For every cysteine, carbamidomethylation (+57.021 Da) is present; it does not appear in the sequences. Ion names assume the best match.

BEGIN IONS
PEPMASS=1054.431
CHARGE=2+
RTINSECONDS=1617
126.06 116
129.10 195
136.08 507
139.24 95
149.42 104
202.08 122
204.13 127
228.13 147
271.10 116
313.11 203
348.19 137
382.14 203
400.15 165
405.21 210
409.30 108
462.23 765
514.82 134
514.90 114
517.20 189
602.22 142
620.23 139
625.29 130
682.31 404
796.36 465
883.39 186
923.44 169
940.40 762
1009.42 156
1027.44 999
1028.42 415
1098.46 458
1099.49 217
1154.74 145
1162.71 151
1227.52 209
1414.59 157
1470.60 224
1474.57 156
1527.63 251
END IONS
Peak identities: {"204.13": "y2 +GK", "348.19": "y4 +GS", "405.21": "y5 +G", "462.23": "y6 +G", "625.29": "y7 +Y", "682.31": "y8 +G", "796.36": "y10 +GG", "883.39": "y11 +S", "940.40": "y12 +G", "1027.44": "y13 +S", "1098.46": "y14 +A", "1227.52": "y15 +E", "1470.60": "y18 +GGE", "1527.63": "y19 +G", "129.10": "y1-H2O", "1009.42": "y13-H2O", "313.11": "b4-H2O", "400.15": "b5-H2O", "620.23": "b7-H2O", "202.08": "SGG internal", "136.08": "Y immonium"}
Top hit: ESGGSYGGGEEASGSGGGYGGGSGK
Match confidence: firm
Modified residues: none
Formula: C83H122N26O39
Monoisotopic mass: 2106.8362 Da
Share of listed intensity explained: 70%
Source protein: Keratin, type I cytoskeletal 9 (KRT9, P35527)
Stretches of unproven order: E1-Y6, G8-E10, G22-S23, G24-K25

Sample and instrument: This sample is of Homo sapiens origin. Experimental condition: material: breast tumour tissue (FFPE) spiked with super-SILAC mix. The data were collected using HCD fragmentation.